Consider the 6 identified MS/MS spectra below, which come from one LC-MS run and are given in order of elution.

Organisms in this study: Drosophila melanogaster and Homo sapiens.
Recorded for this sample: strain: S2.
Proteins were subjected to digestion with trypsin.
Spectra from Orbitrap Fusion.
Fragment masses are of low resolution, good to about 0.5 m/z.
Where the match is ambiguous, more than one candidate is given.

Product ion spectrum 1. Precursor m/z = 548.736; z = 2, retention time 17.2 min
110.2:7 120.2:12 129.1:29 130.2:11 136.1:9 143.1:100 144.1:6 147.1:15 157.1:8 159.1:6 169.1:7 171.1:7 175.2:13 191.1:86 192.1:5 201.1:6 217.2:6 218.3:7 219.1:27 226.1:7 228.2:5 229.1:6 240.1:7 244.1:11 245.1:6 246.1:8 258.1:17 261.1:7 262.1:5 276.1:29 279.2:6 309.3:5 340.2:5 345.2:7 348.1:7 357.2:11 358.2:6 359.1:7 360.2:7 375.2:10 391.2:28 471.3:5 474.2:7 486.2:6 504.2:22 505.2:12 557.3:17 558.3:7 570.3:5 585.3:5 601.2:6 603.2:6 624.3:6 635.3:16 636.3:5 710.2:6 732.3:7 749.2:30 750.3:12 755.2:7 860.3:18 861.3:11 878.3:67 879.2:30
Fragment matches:
mz,ion
147.1,y1
276.1,y2
391.2,y3
504.2,y4
635.3,y5
749.2,y6
375.2,y6++
878.3,y7
219.1,b2
348.1,b3
129.1,y1-H2O
258.1,y2-H2O
486.2,y4-H2O
732.3,y6-NH3
860.3,y7-H2O
201.1,b2-H2O
191.1,a2
636.3,y5 iso1
750.3,y6 iso1
861.3,y7-H2O iso1
879.2,y7 iso1
Candidate: SMENMLDEK [99%]
Mods: none | Share of listed intensity explained: 54% | Organism: Drosophila melanogaster | Precursor neutral mass: 1095.457 Da

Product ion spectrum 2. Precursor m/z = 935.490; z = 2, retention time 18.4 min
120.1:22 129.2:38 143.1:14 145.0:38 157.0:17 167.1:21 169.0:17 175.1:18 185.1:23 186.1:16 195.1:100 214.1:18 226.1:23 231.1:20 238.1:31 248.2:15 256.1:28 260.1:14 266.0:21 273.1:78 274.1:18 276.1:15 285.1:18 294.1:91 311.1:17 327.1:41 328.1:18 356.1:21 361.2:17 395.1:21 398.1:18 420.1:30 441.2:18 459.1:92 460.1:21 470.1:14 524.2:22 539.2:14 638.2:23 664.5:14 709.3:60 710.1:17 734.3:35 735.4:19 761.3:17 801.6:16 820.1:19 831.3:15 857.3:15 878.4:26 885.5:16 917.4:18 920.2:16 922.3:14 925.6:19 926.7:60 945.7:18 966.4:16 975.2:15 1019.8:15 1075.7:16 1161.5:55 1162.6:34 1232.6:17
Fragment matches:
mz,ion
260.1,y2
361.2,y3
524.2,y4
734.3,y6
878.4,y8
1161.5,y11
1232.6,y12
195.1,b2
294.1,b3
395.1,b4
638.2,b6
709.3,b7
276.1,b3-H2O
167.1,a2
266.0,a3
926.7,p-H2O++
710.1,b7 iso1
735.4,y6 iso1
1162.6,y11 iso1
Candidate: GHVTQDAPVSGSPIYTIK [99%]
Mods: none | Share of listed intensity explained: 40% | Organism: Drosophila melanogaster | Precursor neutral mass: 1868.965 Da

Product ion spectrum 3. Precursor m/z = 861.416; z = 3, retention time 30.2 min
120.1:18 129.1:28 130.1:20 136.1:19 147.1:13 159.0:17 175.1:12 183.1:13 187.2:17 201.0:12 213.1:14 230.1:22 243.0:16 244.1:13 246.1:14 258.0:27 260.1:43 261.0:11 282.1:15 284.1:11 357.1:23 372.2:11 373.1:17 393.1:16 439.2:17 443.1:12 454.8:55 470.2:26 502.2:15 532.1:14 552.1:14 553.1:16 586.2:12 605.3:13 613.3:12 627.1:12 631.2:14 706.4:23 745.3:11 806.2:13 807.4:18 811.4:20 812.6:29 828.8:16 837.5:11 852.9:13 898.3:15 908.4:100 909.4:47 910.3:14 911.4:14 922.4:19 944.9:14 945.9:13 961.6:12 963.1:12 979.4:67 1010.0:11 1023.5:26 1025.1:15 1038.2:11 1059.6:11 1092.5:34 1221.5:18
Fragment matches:
mz,ion
147.1,y1
260.1,y2
357.1,y3
470.2,y4
811.4,y7
908.4,y8
454.8,y8++
1023.5,y9
258.0,b2
129.1,y1-H2O
230.1,a2
828.8,y14++ or b14-H2O++
159.0,immonium W
909.4,y8 iso1
Candidate: QEPTDEKVDWSMLDPPEDLPLK [90%]
Mods: none | Share of listed intensity explained: 37% | Precursor neutral mass: 2581.226 Da

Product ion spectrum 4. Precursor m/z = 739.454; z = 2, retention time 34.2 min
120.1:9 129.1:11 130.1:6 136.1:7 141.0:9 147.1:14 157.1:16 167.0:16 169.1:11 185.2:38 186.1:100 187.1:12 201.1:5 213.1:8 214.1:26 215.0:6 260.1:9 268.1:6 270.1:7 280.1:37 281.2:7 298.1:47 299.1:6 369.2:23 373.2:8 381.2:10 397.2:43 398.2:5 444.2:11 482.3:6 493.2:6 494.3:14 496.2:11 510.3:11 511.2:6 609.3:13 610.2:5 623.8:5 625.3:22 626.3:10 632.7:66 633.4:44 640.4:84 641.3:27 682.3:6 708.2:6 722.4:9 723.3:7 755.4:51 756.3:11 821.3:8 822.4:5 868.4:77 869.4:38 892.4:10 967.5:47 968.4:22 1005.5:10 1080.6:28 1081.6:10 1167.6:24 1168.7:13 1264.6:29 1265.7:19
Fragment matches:
mz,ion
147.1,y1
260.1,y2
373.2,y3
444.2,y4
640.4,y6
755.4,y7
868.4,y8
967.5,y9
1080.6,y10
1167.6,y11
1264.6,y12
632.7,y12++
682.3,y13++
214.1,b2
511.2,b5
610.2,b6
129.1,y1-H2O
369.2,y7-H2O++
623.8,y12-H2O++
381.2,b4-NH3
493.2,b5-H2O
494.3,b5-NH3
821.3,b8-NH3
186.1,a2
641.3,y6 iso1
756.3,y7 iso1
822.4,b8-NH3 iso1
869.4,y8 iso1
968.4,y9 iso1
1081.6,y10 iso1
1168.7,y11 iso1
1265.7,y12 iso1
Candidate: NVPSLVLDPVALIK [99%]
Mods: none | Share of listed intensity explained: 64% | Precursor neutral mass: 1476.893 Da

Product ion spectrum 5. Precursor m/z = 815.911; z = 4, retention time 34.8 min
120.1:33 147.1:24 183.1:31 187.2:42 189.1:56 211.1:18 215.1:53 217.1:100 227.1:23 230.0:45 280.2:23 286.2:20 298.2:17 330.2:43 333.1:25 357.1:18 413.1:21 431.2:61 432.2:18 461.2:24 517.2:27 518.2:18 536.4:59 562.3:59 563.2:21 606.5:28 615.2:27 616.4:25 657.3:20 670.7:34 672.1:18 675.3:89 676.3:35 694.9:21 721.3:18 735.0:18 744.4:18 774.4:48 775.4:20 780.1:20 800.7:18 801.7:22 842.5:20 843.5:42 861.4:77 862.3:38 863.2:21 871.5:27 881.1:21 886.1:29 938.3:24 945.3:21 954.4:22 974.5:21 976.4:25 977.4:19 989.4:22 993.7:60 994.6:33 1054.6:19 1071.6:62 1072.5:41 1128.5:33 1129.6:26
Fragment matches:
mz,ion
147.1,y1
333.1,y3
461.2,y4
562.3,y5
675.3,y6
774.4,y7
861.4,y8
974.5,y9
1071.6,y10
536.4,y10++
1128.5,y11
217.1,b2
330.2,b3
431.2,b4
657.3,b6
886.1,b15++
1054.6,y10-NH3
413.1,b4-H2O
189.1,a2
120.1,immonium F
432.2,b4 iso1
563.2,y5 iso1
676.3,y6 iso1
775.4,y7 iso1
862.3,y8 iso1
1072.5,y10 iso1
1129.6,y11 iso1
Candidate: SELTPEELARQEEEEFNTGPLSVLTQSVK [99%]
Mods: none | Share of listed intensity explained: 53% | Organism: Drosophila melanogaster | Precursor neutral mass: 3259.615 Da

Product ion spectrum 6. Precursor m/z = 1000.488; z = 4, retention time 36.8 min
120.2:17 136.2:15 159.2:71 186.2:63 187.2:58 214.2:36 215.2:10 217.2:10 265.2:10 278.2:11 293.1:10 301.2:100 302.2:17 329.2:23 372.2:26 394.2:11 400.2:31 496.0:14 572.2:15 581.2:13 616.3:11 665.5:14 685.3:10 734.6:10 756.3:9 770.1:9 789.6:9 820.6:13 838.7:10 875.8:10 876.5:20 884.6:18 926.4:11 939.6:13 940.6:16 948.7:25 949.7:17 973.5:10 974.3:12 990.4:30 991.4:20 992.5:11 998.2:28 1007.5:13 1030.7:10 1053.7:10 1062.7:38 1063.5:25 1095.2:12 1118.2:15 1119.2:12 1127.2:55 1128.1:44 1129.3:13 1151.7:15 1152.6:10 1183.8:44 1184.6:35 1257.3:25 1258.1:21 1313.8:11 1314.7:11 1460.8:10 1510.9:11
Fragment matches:
mz,ion
278.2,y2
572.2,y4
685.3,y5
756.3,y6
990.4,y8
496.0,y8++
734.6,y12++
770.1,y13++
820.6,y14++
884.6,y15++
948.7,y16++
998.2,y17++
1062.7,y18++
1127.2,y19++
1183.8,y20++
789.6,y20+++
1257.3,y21++
838.7,y21+++
1007.5,y25+++
301.2,b3
400.2,b4
616.3,b6
1118.2,y19-H2O++
159.2,a2
372.2,a4
973.5,y8-NH3 or y24+++
1313.8,y22++ or y11-NH3
120.2,immonium F
136.2,immonium Y
991.4,y8 iso1
Candidate: SVNVDTSNYTYELFLEEVQQTAHVQLPHAIFM[Oxidation]MK [85%]; else SVNVDTSNYTYELFLEEVQQTAHVQLPHAIFMM[Oxidation]K [15%]
Localization is not certain.
Mods: oxidation on M32 | Share of listed intensity explained: 53% | Organism: Drosophila melanogaster | Precursor neutral mass: 3997.923 Da